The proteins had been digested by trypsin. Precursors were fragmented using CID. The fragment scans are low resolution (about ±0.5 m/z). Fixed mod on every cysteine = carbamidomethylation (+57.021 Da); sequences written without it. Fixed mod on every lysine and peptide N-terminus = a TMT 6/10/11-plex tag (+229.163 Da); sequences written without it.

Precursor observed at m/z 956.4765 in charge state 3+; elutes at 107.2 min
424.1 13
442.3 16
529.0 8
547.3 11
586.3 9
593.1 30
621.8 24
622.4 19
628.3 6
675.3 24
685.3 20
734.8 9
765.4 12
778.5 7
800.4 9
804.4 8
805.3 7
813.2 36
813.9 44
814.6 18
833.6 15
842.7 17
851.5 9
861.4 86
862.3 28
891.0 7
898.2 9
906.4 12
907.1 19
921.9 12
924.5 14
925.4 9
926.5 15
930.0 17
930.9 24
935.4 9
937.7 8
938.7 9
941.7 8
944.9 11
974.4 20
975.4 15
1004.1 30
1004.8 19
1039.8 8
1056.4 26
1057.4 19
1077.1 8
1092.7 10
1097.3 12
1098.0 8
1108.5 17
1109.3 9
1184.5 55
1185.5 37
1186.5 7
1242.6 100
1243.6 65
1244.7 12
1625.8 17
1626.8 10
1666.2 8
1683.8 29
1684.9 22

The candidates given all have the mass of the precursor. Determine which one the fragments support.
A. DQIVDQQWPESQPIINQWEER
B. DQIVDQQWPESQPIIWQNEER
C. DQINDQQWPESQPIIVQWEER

B; DQIVDQQWPESQPIIWQNEER. Number of matched b and y ions: 13 for A, 15 for B and 2 for C.

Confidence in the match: confident
Ion assignments: 1242.6 b8 | 861.4 y6 | 1243.6 b8 isotope | 1184.5 y9 | 813.9 y13^2+ | 1185.5 y9 isotope | 593.1 y9^2+ | 1004.1 b15^2+ | 1683.8 b12 | 862.3 y6 isotope | 1056.4 b7 | 675.3 y5 | 621.8 b8^2+ | 1684.9 b12 isotope | 685.3 b4 | 974.4 y7 | 1057.4 b7 isotope | 842.7 b12^2+ | 1625.8 y13 | 833.6 b12-H2O^2+ | 975.4 y7 isotope | 906.4 y14^2+ | 1097.3 b16^2+ | 547.3 y4 | 1626.8 y13 isotope | 734.8 b10^2+ | 938.7 b14-H2O^2+ | 586.3 b3 | 800.4 b5 | 804.4 y13-H2O^2+ | 778.5 b11^2+ | 891.0 b13^2+